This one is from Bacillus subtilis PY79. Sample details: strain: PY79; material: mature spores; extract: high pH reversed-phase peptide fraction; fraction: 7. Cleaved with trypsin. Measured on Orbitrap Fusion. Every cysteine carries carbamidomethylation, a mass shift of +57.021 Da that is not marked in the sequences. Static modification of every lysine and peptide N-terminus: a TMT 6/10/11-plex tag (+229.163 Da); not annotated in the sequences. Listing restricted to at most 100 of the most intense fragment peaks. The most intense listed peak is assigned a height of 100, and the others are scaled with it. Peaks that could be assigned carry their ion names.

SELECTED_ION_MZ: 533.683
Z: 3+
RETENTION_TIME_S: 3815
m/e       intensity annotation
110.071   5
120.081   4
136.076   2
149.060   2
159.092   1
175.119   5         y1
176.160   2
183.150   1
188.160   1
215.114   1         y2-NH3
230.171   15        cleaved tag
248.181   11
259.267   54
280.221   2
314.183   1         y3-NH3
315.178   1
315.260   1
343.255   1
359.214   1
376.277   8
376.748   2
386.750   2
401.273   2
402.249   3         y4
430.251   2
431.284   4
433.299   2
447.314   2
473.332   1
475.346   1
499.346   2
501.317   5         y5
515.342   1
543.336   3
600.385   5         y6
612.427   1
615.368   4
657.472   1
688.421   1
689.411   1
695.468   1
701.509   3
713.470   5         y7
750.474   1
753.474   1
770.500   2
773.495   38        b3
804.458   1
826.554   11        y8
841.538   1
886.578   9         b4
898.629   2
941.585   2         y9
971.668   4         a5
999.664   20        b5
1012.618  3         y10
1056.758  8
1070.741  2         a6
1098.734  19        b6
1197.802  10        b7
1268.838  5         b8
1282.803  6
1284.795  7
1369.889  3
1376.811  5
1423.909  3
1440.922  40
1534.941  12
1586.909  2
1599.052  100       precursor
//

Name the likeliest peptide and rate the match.
KADILVVAVGR
Match probability: 99%
Probably mixed in: VVAITGAASGLGK (3+, m/z 534.67): y1 376.277, y2 433.299, b3 499.346, b4 612.427, b6 770.500, b7 841.538